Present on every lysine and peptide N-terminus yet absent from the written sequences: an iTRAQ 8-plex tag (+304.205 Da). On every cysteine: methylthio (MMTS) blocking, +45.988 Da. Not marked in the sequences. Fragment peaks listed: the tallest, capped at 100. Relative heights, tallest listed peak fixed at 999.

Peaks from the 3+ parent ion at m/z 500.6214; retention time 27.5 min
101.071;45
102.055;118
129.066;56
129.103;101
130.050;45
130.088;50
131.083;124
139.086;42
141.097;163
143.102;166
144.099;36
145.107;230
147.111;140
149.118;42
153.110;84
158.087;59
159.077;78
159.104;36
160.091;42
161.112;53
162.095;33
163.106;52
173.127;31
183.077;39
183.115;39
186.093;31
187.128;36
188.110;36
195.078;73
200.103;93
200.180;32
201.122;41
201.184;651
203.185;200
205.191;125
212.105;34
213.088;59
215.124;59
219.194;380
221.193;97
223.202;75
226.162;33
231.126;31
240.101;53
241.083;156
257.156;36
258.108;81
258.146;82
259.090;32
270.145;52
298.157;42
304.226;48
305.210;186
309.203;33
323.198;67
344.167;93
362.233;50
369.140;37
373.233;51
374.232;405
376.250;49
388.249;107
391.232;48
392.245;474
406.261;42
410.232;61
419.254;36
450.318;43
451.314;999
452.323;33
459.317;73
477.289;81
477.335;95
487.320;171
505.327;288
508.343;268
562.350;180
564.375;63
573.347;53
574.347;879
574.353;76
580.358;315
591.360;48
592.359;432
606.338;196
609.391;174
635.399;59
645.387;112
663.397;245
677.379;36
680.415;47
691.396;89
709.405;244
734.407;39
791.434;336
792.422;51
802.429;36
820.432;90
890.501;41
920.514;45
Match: SLSAQEEK (high)
Error: -1.9 ppm; Backbone bonds with an ion: 7 of 7; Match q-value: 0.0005; Protein: Spectrin alpha chain, non-erythrocytic 1 (SPTAN1, Q13813); Location: 515-522; Taxon: Homo sapiens; Residues the ladder does not order: none
Identified fragments:
  451.314 y1
  392.245 b1
  592.359 b3
  580.358 y2
  505.327 b2
  663.397 b4
  709.405 y3
  305.210 cleaved tag
  562.350 y2-H2O
  487.320 b2-H2O
  102.055 imm. E
  645.387 b4-H2O
  477.335 a2
  820.432 y4-NH3
  691.396 y3-H2O
  574.353 b3-H2O
  410.232 y4-H2O++
  635.399 a4
  101.071 imm. Q
  226.162 y1++

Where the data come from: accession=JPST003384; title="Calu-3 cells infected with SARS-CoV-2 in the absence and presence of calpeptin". The material is from Homo sapiens. Protease: trypsin. MS instrument: TripleTOF 5600.